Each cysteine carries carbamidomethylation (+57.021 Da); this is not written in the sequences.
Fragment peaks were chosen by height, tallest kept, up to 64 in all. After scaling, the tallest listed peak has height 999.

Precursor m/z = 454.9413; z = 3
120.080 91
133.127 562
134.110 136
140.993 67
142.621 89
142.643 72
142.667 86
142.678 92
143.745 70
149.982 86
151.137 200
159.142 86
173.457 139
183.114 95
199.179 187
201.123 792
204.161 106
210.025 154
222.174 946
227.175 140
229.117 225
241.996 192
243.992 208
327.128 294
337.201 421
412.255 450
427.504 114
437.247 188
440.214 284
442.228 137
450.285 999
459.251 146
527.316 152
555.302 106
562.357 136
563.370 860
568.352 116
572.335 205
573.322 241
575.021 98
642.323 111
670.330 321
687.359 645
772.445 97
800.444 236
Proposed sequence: DIK[+4.0251]PDNLLLDAK[+4.0251] (99%)
Modifications: a SILAC label on K3 and a SILAC label on K12; Theoretical neutral mass: 1361.8006 Da; Mass error: +1.1 ppm; Bond coverage: 8 of 11; From protein: Serine/threonine-protein kinase 38-like (STK38L, Q9Y2H1); Position in protein: 213-224; Taxon: Homo sapiens; Neutral mass: 1361.802 Da; Stretches of unproven order: D1-I2, K3-D5
Peak labels: 133.127 (y1-H2O+); 134.110 (y1-NH3+); 151.137 (y1+); 199.179 (int. LL-CO); 201.123 (a2+); 222.174 (y2+); 227.175 (int. LL); 229.117 (b2+); 327.128 (int. PDN); 337.201 (y3+); 440.214 (int. PDNL); 450.285 (y4+); 459.251 (int. K[+4.0251]PDN); 555.302 (b5-H2O+); 563.370 (y5+); 573.322 (b5+); 670.330 (b6-NH3+); 687.359 (b6+); 772.445 (a7+); 800.444 (b7+)

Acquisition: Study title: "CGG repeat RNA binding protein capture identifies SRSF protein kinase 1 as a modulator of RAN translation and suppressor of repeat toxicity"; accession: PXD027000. Species of origin: Homo sapiens. The sample: strain: HEK293T; material: cells; extract: FLAG pull-down of PP7-tagged RNA. Proteolytic enzyme: trypsin. Fragmentation was carried out by HCD, with Orbitrap Fusion as the instrument.